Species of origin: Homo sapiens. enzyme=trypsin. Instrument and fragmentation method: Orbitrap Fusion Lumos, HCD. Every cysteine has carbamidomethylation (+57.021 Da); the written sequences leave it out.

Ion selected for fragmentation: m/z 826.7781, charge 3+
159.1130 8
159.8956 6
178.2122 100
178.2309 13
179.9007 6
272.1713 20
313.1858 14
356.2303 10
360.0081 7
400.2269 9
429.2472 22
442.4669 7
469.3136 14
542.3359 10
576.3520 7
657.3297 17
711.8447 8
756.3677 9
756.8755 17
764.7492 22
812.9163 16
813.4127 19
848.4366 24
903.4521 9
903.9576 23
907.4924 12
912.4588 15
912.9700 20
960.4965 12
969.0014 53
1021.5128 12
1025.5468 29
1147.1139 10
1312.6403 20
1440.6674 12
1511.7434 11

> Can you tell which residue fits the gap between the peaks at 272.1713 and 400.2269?
A gap of 128.0556 fits glutamine (Q), residue mass 128.0586.

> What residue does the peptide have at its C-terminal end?
Arginine, R.

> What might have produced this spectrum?
SVK[+114.0429]LLQALAQYQNHLQEQPR
Confidence: 99%
Other possibilities: nothing close

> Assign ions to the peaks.
969.0014 -> y16^2+, 1025.5468 -> y17^2+, 848.4366 -> y14^2+, 903.9576 -> y15-NH3^2+, 764.7492 -> y18^3+, 429.2472 -> b3, 1312.6403 -> y10, 272.1713 -> y2, 813.4127 -> y13^2+ iso1, 657.3297 -> y5, 812.9163 -> y13^2+, 912.4588 -> y15^2+, 313.1858 -> LQA internal, 469.3136 -> K[+114.0429]LL internal, 1021.5128 -> y8, 960.4965 -> y16-NH3^2+, 907.4924 -> y7, 1511.7434 -> y12, 356.2303 -> K[+114.0429]L internal, 542.3359 -> b4, 903.4521 -> y15-H2O^2+, 400.2269 -> y3, 756.3677 -> y12^2+, 711.8447 -> y11-H2O^2+, 159.1130 -> a2